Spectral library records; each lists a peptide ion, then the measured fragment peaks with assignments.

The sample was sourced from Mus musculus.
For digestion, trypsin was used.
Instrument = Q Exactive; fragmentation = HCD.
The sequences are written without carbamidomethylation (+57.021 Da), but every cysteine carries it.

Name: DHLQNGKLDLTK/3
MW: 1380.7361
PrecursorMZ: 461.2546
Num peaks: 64
102.056 21
110.072 33 imm. H
120.082 19
129.103 100 y1-H2O
130.087 60 y1-NH3
131.119 5
134.994 4
136.077 5
143.082 5
147.113 67 y1
157.134 5
166.062 5
175.119 5
177.103 14
186.124 10 GK internal
187.145 26 LT-CO internal
195.089 9
200.140 6
204.135 12
205.098 5
213.088 5
215.140 5 LT internal
218.151 12
225.100 20 a2
229.119 5 LD internal
230.150 8 y2-H2O
235.083 13 b2-H2O
236.067 16
242.151 11 LQ internal
248.160 19 y2
251.152 5 HL internal
253.094 90 b2
253.119 5
304.177 5
310.154 12
317.671 4
359.030 16
361.246 25 y3
366.178 23 b3
379.684 5
387.740 10 y7 2+
422.912 18 y11 3+
429.092 17
429.729 10
449.577 10
455.249 23 parent-H2O 3+
455.583 23 parent-NH3 3+
476.277 5 y4
494.238 14 b4
499.784 11 y9-H2O 2+
511.259 17 b9 2+
516.259 28
562.290 5
565.333 30 y10 2+
567.802 4 b10 2+
589.356 27 y5
602.354 11
603.352 22
605.281 13
647.298 12 b6-H2O
648.279 9 b6-NH3
665.302 16 b6
706.394 10
708.328 5
Estimated confidence: 99%

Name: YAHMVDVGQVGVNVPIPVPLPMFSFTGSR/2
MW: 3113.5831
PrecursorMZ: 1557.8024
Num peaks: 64
319.173 5 y3
354.157 3 b3-H2O
372.167 18 b3
420.222 6 y4
475.211 5 a4
483.201 5 HMVD internal
503.208 14 b4
567.291 3 y5
574.281 3 a5
602.277 21 b5
654.322 8 y6
717.304 28 b6
788.379 7 a7
798.365 3 b7-H2O
801.383 4 y7
816.372 37 b7
866.423 3
873.397 8 b8
890.419 4
1001.451 27 b9
1029.484 35 y9
1072.527 3 a10
1082.515 3 b10-H2O
1100.522 43 b10
1142.565 3 y10
1157.540 10 b11
1228.613 3 a12
1235.626 5
1239.622 65 y11
1256.613 24 b12
1338.698 5 y12
1340.689 3
1370.657 20 b13
1418.718 3 y13-NH3
1435.745 72 y13
1440.752 13 y27 2+
1452.705 4 b14-NH3
1469.724 68 b14
1548.805 10
1566.771 3 b15
1628.850 3 y15-NH3
1645.884 100 y15
1651.856 4 a16
1662.836 3 b16-NH3
1679.863 28 b16
1744.953 14 y16
1841.949 3 y17-NH3
1858.993 25 y17
1875.991 20 b18
1877.957 5
1958.050 6 y18
2015.099 40 y19
2016.078 30
2017.042 10
2086.129 10 b20
2087.100 9
2088.008 4
2114.167 16 y20
2242.199 5 y21
2299.242 28 y22
2398.335 11
2513.339 13 y24
2612.393 5 y25
2743.437 4 y26
Estimated confidence: 99%

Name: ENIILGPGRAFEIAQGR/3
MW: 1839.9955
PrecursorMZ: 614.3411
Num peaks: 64
129.103 16
130.087 5
134.994 5
136.076 15
143.118 4
147.114 9
175.120 5 y1
185.166 11
199.072 4
199.181 8 II-CO internal
211.010 12
213.160 4
226.083 15 b2-H2O
227.176 3 II internal
228.930 2
244.094 37 b2
249.160 4
294.147 6
311.172 15
339.168 17 b3-H2O
357.177 20 b3
373.209 12
407.229 4
424.257 5
425.244 4
431.236 4 y4
452.252 10 b4-H2O
458.242 4
460.127 3
470.263 6 b4
544.319 5 y5
561.171 3
564.327 5
569.599 6
582.310 12
601.328 20 y11 2+
601.950 4
621.326 7 y12-NH3 2+
629.838 97 y12 2+
658.315 4
673.362 3 y6
677.418 7
682.661 3
682.996 5
686.380 100 y13 2+
708.245 3
711.823 5
716.352 3
742.921 58 y14 2+
748.449 10
779.276 4
799.466 17 y15 2+
820.432 3 y7
844.886 5
845.389 6
853.893 6
861.529 4
934.471 4
940.382 6
952.520 4
958.967 4
996.933 5
1023.474 5
1087.534 3
Estimated confidence: 99%

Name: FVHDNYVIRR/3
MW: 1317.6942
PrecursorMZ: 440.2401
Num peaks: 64
102.056 5
110.072 49 imm. H
112.087 3 imm. R-NH3
120.081 79 imm. F
129.103 12
130.087 4
131.082 20
134.994 6
136.076 8 imm. Y
147.113 8
156.077 11
157.133 3
159.077 11
166.061 3
175.120 19 y1
215.140 5
219.150 48 a2
235.108 7
237.135 5 VH internal
243.133 4
247.145 5 b2
253.094 9 HD internal
261.156 7
299.208 3
320.042 14
352.191 11
353.722 3 y5 2+
358.194 100 y8 3+
366.193 3 b3-H2O
384.202 6 b3
391.217 16 y9 3+
408.225 3
410.744 53 y6 2+
423.733 4
427.280 6 y3-NH3
428.562 7
444.307 4 y3
445.255 9
449.733 3
458.738 3
459.252 3 y7-H2O 2+
459.745 8 y7-NH3 2+
468.258 78 y7 2+
479.262 11
489.266 2
512.321 11
519.266 4
527.782 9 y8-H2O 2+
528.279 14 y8-NH3 2+
530.203 3 HDNY internal
536.788 74 y8 2+
565.286 4
586.321 8 y9 2+
590.297 3
608.306 19
618.317 3
625.402 5
676.314 3
694.319 4
721.389 14
820.483 3 y6
898.458 2
918.488 3 y7-NH3
935.512 3 y7
Estimated confidence: 99%